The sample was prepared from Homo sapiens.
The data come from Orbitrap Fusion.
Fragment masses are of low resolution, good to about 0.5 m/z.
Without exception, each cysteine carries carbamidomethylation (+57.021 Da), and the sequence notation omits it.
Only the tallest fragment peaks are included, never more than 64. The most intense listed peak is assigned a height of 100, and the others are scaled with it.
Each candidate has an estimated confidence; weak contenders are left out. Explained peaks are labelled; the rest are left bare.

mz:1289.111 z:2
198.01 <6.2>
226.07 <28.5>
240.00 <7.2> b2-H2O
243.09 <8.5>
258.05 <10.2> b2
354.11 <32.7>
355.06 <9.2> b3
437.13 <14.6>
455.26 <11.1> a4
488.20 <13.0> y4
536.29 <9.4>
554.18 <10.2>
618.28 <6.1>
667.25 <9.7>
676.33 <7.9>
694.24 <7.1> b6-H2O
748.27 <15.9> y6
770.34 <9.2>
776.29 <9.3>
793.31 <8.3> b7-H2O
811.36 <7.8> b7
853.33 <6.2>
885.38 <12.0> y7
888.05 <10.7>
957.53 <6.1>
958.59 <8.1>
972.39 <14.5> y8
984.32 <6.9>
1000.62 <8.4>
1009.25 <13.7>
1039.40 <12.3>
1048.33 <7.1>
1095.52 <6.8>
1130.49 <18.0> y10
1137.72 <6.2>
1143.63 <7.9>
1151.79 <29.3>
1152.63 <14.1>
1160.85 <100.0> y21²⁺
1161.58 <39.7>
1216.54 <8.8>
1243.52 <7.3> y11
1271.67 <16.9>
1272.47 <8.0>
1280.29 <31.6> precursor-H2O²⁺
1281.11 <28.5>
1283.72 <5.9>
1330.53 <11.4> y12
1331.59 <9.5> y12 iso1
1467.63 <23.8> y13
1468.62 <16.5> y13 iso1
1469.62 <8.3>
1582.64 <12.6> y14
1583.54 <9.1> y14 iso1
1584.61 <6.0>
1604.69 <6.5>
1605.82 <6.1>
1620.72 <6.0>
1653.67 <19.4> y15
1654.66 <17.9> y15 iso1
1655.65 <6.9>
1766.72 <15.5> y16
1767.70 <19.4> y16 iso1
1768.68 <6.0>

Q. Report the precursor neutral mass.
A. 2576.207 Da; that is (m/z − 1.00728) times 2.

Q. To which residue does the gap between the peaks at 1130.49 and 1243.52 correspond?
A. The step is 113.03; leucine or isoleucine (L/I) has residue mass 113.08 and matches it.

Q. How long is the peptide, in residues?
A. It contains 23 residues.

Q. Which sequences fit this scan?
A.
1. EQPQQTVIADHSLSASHMETTMK[Label:13C(6)15N(2)] 99%

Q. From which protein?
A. THO complex subunit 5 (THOC5, Q13769), residues 455 to 477.